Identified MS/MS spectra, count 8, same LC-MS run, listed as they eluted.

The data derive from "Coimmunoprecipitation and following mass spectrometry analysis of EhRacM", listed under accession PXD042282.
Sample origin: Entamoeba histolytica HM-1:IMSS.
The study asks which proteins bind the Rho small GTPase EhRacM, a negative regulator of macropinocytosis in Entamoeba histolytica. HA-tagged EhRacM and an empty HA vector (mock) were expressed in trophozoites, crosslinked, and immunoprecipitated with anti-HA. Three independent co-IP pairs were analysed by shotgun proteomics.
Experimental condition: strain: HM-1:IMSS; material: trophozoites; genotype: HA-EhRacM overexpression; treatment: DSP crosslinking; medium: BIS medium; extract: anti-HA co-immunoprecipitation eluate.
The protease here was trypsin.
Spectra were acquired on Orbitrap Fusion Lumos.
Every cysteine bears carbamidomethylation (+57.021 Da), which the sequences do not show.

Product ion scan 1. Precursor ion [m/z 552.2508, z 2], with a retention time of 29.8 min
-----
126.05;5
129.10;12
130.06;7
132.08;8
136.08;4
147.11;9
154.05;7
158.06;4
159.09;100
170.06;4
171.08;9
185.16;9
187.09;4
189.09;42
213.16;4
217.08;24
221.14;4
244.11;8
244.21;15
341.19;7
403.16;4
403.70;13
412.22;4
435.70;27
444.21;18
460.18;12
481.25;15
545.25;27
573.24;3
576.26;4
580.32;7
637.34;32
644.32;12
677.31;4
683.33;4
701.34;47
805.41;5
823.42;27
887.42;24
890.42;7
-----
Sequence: SEWGVGM[Oxidation]GHK
Chance of being right: 0.99
Error: +0.4 ppm; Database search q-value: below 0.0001; Precursor neutral mass: 1102.487 Da
Annotated peaks:
-----
126.05;5 <none>
129.10;12 <y1-H2O+>
130.06;7 <none>
132.08;8 <none>
136.08;4 <none>
147.11;9 <y1+>
154.05;7 <none>
158.06;4 <none>
159.09;100 <immonium W>
170.06;4 <none>
171.08;9 <none>
185.16;9 <none>
187.09;4 <none>
189.09;42 <a2+>
213.16;4 <none>
217.08;24 <b2+>
221.14;4 <none>
244.11;8 <internal-WG>
244.21;15 <none>
341.19;7 <y3+>
403.16;4 <b3+>
403.70;13 <none>
412.22;4 <y8-CH4SO++>
435.70;27 <y8-NH3++>
444.21;18 <y8++>
460.18;12 <b4+>
481.25;15 <y5-CH4SO+>
545.25;27 <y5+>
573.24;3 <none>
576.26;4 <none>
580.32;7 <y6-CH4SO+>
637.34;32 <y7-CH4SO+>
644.32;12 <y6+>
677.31;4 <none>
683.33;4 <none>
701.34;47 <y7+>
805.41;5 <none>
823.42;27 <y8-CH4SO+>
887.42;24 <y8+>
890.42;7 <none>
-----

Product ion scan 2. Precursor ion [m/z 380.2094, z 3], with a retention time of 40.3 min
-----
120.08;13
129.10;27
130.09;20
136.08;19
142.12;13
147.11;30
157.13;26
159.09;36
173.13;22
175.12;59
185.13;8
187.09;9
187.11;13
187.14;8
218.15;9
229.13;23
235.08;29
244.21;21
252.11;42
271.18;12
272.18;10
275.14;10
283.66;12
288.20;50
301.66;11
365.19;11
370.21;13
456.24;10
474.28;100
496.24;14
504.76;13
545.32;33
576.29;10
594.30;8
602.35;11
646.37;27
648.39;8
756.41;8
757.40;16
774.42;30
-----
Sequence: LNHQTAWLR
Chance of being right: 0.99
Error: +1.8 ppm; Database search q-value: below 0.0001; Precursor neutral mass: 1137.606 Da
Annotated peaks:
-----
120.08;13 <none>
129.10;27 <none>
130.09;20 <none>
136.08;19 <none>
142.12;13 <none>
147.11;30 <none>
157.13;26 <none>
159.09;36 <immonium W>
173.13;22 <none>
175.12;59 <y1+>
185.13;8 <none>
187.09;9 <none>
187.11;13 <none>
187.14;8 <none>
218.15;9 <none>
229.13;23 <y3-NH3++>
235.08;29 <none>
244.21;21 <none>
252.11;42 <internal-NH>
271.18;12 <y2-NH3+>
272.18;10 <none>
275.14;10 <none>
283.66;12 <none>
288.20;50 <y2+>
301.66;11 <none>
365.19;11 <b3+>
370.21;13 <none>
456.24;10 <y7++>
474.28;100 <y3+>
496.24;14 <none>
504.76;13 <y8-NH3++>
545.32;33 <y4+>
576.29;10 <b5-H2O+>
594.30;8 <b5+>
602.35;11 <none>
646.37;27 <y5+>
648.39;8 <none>
756.41;8 <y6-H2O+>
757.40;16 <y6-NH3+>
774.42;30 <y6+>
-----

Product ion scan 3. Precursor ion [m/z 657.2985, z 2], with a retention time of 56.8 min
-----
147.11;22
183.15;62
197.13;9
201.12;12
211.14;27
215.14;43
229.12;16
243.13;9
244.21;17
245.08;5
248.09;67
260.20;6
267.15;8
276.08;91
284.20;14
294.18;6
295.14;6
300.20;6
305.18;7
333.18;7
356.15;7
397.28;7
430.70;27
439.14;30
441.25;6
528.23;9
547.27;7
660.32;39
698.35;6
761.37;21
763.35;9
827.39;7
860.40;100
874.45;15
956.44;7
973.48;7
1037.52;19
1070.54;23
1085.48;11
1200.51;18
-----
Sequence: IDEEEQEFFK
Chance of being right: 0.90
Error: +0.1 ppm; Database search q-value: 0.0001; Precursor neutral mass: 1312.582 Da
Annotated peaks:
-----
147.11;22 <y1+>
183.15;62 <none>
197.13;9 <none>
201.12;12 <a2+>
211.14;27 <none>
215.14;43 <none>
229.12;16 <b2+>
243.13;9 <none>
244.21;17 <none>
245.08;5 <none>
248.09;67 <none>
260.20;6 <none>
267.15;8 <none>
276.08;91 <none>
284.20;14 <none>
294.18;6 <y2+>
295.14;6 <none>
300.20;6 <none>
305.18;7 <none>
333.18;7 <none>
356.15;7 <none>
397.28;7 <none>
430.70;27 <none>
439.14;30 <none>
441.25;6 <y3+>
528.23;9 <none>
547.27;7 <none>
660.32;39 <none>
698.35;6 <y5+>
761.37;21 <none>
763.35;9 <none>
827.39;7 <y6+>
860.40;100 <none>
874.45;15 <none>
956.44;7 <y7+>
973.48;7 <none>
1037.52;19 <none>
1070.54;23 <none>
1085.48;11 <y8+>
1200.51;18 <y9+>
-----
Probable co-eluting peptide: EIPLPTDVDGEK, 2+, precursor 656.84. Ions: b2+ 243.13, y3+ 333.18, y5+ 547.27, y7+ 763.35, y8+ 860.40, y9+ 973.48, b10+ 1037.52, y10+ 1070.54

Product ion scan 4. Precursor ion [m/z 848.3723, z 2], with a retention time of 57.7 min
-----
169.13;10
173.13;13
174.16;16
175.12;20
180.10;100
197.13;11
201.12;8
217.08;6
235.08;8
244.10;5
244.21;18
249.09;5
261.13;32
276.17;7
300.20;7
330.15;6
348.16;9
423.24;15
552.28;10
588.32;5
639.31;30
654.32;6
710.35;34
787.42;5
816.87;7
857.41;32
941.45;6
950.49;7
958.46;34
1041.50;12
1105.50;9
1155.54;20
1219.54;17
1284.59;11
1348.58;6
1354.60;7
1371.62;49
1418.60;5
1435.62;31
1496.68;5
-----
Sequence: IM[Oxidation]SENM[Oxidation]TFASEFTR
Chance of being right: 0.99
Error: +1.2 ppm; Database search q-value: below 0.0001; Precursor neutral mass: 1694.730 Da
Annotated peaks:
-----
169.13;10 <none>
173.13;13 <none>
174.16;16 <none>
175.12;20 <y1+>
180.10;100 <none>
197.13;11 <b2-CH4SO+>
201.12;8 <none>
217.08;6 <internal-SE>
235.08;8 <internal-M[Oxidation]S>
244.10;5 <none>
244.21;18 <none>
249.09;5 <internal-M[Oxidation]T>
261.13;32 <b2+>
276.17;7 <y2+>
300.20;7 <none>
330.15;6 <b3-H2O+>
348.16;9 <b3+>
423.24;15 <y3+>
552.28;10 <y4+>
588.32;5 <none>
639.31;30 <y5+>
654.32;6 <none>
710.35;34 <y6+>
787.42;5 <none>
816.87;7 <none>
857.41;32 <y7+>
941.45;6 <none>
950.49;7 <none>
958.46;34 <y8+>
1041.50;12 <y9-CH4SO+>
1105.50;9 <y9+>
1155.54;20 <y10-CH4SO+>
1219.54;17 <y10+>
1284.59;11 <y11-CH4SO+>
1348.58;6 <y11+>
1354.60;7 <none>
1371.62;49 <y12-CH4SO+>
1418.60;5 <none>
1435.62;31 <y12+>
1496.68;5 <none>
-----

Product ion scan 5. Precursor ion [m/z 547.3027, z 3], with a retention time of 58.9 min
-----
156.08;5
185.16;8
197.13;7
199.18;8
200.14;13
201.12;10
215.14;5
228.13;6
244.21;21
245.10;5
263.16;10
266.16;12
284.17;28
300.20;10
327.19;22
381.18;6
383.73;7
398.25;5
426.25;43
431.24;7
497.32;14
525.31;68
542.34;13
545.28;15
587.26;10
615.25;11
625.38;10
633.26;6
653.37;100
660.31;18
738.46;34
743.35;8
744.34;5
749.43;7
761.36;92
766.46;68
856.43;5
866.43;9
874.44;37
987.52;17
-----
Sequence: RPTAVQLITDNFHK
Chance of being right: 0.99
Error: +1.3 ppm; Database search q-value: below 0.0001; Precursor neutral mass: 1638.886 Da
Annotated peaks:
-----
156.08;5 <none>
185.16;8 <none>
197.13;7 <internal-IT-H2O>
199.18;8 <none>
200.14;13 <internal-VQ-CO>
201.12;10 <none>
215.14;5 <internal-IT>
228.13;6 <internal-VQ>
244.21;21 <none>
245.10;5 <none>
263.16;10 <b5++>
266.16;12 <y2-H2O+>
284.17;28 <y2+>
300.20;10 <none>
327.19;22 <b6++>
381.18;6 <y6++>
383.73;7 <b7++>
398.25;5 <a4+>
426.25;43 <b4+>
431.24;7 <y3+>
497.32;14 <a5+>
525.31;68 <b5+>
542.34;13 <none>
545.28;15 <y4+>
587.26;10 <none>
615.25;11 <none>
625.38;10 <a6+>
633.26;6 <none>
653.37;100 <b6+>
660.31;18 <y5+>
738.46;34 <a7+>
743.35;8 <y6-H2O+>
744.34;5 <y6-NH3+>
749.43;7 <b7-NH3+>
761.36;92 <y6+>
766.46;68 <b7+>
856.43;5 <y7-H2O+>
866.43;9 <none>
874.44;37 <y7+>
987.52;17 <y8+>
-----

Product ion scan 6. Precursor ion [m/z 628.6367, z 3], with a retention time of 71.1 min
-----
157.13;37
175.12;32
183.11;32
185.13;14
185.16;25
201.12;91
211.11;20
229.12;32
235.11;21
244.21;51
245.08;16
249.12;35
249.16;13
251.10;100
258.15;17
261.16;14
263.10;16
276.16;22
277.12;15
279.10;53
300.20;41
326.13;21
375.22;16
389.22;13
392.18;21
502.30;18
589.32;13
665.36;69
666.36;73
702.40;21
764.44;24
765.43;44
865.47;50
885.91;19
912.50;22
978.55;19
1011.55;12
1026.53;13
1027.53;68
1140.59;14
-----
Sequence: IDEEEQEFFKELAEK
Chance of being right: 0.90
Error: +2.5 ppm; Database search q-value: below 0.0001; Precursor neutral mass: 1882.888 Da
Annotated peaks:
-----
157.13;37 <none>
175.12;32 <none>
183.11;32 <none>
185.13;14 <none>
185.16;25 <none>
201.12;91 <a2+>
211.11;20 <b2-H2O+>
229.12;32 <b2+>
235.11;21 <none>
244.21;51 <none>
245.08;16 <none>
249.12;35 <none>
249.16;13 <none>
251.10;100 <none>
258.15;17 <y2-H2O+>
261.16;14 <none>
263.10;16 <none>
276.16;22 <y2+>
277.12;15 <none>
279.10;53 <none>
300.20;41 <none>
326.13;21 <none>
375.22;16 <none>
389.22;13 <none>
392.18;21 <none>
502.30;18 <none>
589.32;13 <y5+>
665.36;69 <none>
666.36;73 <none>
702.40;21 <none>
764.44;24 <none>
765.43;44 <none>
865.47;50 <none>
885.91;19 <y14++>
912.50;22 <none>
978.55;19 <none>
1011.55;12 <y8+>
1026.53;13 <none>
1027.53;68 <none>
1140.59;14 <y9+>
-----
Probable co-eluting peptide: EVDFVYIVDR, 2+, precursor 627.82. Ions: y1+ 175.12, y3+ 389.22, y4+ 502.30, y5+ 665.36, y6+ 764.44, y8+ 1026.53

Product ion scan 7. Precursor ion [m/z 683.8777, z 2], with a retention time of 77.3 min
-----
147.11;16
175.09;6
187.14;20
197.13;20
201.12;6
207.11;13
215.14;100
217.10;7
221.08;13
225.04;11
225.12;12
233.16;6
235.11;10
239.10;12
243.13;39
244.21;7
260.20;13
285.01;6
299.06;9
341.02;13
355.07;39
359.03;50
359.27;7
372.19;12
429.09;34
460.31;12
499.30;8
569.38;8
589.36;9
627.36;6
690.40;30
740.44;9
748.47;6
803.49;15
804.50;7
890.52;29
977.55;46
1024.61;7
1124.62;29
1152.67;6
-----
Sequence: ELFSSLTETVLK
Chance of being right: 0.99
Error: +1.2 ppm; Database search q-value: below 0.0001; Precursor neutral mass: 1365.741 Da
Annotated peaks:
-----
147.11;16 <y1+>
175.09;6 <none>
187.14;20 <none>
197.13;20 <none>
201.12;6 <internal-SL>
207.11;13 <internal-FS-CO>
215.14;100 <a2+>
217.10;7 <internal-FS-H2O>
221.08;13 <none>
225.04;11 <none>
225.12;12 <b2-H2O+>
233.16;6 <none>
235.11;10 <internal-FS>
239.10;12 <none>
243.13;39 <b2+>
244.21;7 <none>
260.20;13 <y2+>
285.01;6 <none>
299.06;9 <none>
341.02;13 <none>
355.07;39 <none>
359.03;50 <none>
359.27;7 <y3+>
372.19;12 <b3-H2O+>
429.09;34 <none>
460.31;12 <y4+>
499.30;8 <none>
569.38;8 <none>
589.36;9 <y5+>
627.36;6 <none>
690.40;30 <y6+>
740.44;9 <none>
748.47;6 <none>
803.49;15 <y7+>
804.50;7 <none>
890.52;29 <y8+>
977.55;46 <y9+>
1024.61;7 <none>
1124.62;29 <y10+>
1152.67;6 <none>
-----

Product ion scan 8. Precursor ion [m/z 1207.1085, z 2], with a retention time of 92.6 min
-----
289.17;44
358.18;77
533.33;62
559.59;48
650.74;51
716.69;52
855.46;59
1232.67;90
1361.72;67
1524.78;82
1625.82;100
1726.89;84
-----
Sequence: LTDPIM[Oxidation]TTYETLEDLQTALTK
Chance of being right: 0.90
Error: +1.8 ppm; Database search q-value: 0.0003; Precursor neutral mass: 2412.202 Da
Annotated peaks:
-----
289.17;44 <none>
358.18;77 <internal-PIM[Oxidation]>
533.33;62 <y5+>
559.59;48 <none>
650.74;51 <none>
716.69;52 <none>
855.46;59 <none>
1232.67;90 <y11+>
1361.72;67 <y12+>
1524.78;82 <y13+>
1625.82;100 <y14+>
1726.89;84 <y15+>
-----